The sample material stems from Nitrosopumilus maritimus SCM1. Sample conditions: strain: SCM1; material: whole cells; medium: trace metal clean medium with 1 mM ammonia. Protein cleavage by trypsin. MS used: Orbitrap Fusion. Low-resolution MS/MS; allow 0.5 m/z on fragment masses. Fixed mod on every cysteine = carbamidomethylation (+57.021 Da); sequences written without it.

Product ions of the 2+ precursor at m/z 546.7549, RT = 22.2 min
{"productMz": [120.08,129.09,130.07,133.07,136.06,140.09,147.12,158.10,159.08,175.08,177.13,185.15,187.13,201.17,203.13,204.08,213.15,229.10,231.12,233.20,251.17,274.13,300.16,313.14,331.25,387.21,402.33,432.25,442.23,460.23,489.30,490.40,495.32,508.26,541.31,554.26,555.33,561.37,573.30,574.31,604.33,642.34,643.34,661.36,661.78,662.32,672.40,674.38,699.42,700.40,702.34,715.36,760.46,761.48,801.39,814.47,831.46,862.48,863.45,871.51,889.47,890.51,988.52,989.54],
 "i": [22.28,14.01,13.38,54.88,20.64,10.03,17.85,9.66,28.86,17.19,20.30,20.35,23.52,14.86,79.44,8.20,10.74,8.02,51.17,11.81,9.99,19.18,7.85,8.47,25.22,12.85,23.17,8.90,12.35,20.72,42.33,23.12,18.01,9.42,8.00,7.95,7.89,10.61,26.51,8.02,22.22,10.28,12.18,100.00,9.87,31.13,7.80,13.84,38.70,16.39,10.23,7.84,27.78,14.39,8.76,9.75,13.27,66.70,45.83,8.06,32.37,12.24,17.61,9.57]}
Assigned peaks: 147.12 (y1 +K), 495.32 (y4 +SNF), 642.34 (y5 +F), 699.42 (y6 +G), 862.48 (y7 +Y), 231.12 (b2 +TE), 129.09 (y1-H2O), 213.15 (b2-H2O), 203.13 (a2), 120.08 (F immonium), 136.06 (Y immonium), 700.40 (y6 13C), 863.45 (y7 13C)
Best match: TEYGFSNFK - very strong
Modified residues: none | Elemental formula: C51H69N11O16 | Precursor error: +2.6 ppm | Intensity explained: 31% | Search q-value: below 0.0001 | Neutral mass: 1091.495 Da | Residues whose order the peaks leave open: T1-E2, S6-F8